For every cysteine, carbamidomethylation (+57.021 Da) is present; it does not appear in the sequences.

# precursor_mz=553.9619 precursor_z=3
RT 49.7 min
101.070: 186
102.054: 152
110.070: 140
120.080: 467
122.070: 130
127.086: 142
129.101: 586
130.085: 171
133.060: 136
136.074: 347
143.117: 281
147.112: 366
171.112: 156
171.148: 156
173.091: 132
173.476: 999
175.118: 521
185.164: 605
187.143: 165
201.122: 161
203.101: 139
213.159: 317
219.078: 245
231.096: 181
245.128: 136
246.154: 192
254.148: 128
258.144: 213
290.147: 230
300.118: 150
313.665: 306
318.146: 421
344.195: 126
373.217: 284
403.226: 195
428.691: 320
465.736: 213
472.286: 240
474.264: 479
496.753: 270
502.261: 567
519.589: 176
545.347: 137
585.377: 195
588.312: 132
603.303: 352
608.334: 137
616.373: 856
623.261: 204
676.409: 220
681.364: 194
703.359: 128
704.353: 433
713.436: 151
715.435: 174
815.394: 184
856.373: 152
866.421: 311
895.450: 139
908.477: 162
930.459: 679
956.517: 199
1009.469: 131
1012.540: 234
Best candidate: KPFVLQDQTEAIDR
Est. probability: 0.99
Other possibilities: -
Modifications: none | Calculated mass: 1658.8628 Da | Share of listed intensity explained: 26% | Cleavages seen: 10 of 13 | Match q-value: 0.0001 | Taxon: Labeo rohita | Precursor neutral mass: 1658.864 Da | Order not shown by the fragments: K1-F3, D7-Q8
Ion assignments: imm Q at 101.070; imm E at 102.054; imm F at 120.080; y1 at 175.118; y2 at 290.147; internal PFV at 344.195; b3 at 373.217; y3 at 403.226; b4 at 472.286; y4 at 474.264; b5 at 585.377; y5 at 603.303; y6 at 704.353; b6 at 713.436; y7-NH3 at 815.394; b8 at 956.517

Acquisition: Organism of origin: Labeo rohita. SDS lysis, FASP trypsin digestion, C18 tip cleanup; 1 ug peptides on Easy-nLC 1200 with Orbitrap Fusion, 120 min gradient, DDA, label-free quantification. Sample conditions: material: intestine tissue; treatment: vehicle (PBS injection); time: 48 hours post infection. enzyme=trypsin. Mass spectrometer: Orbitrap Fusion. Fragmentation method: HCD.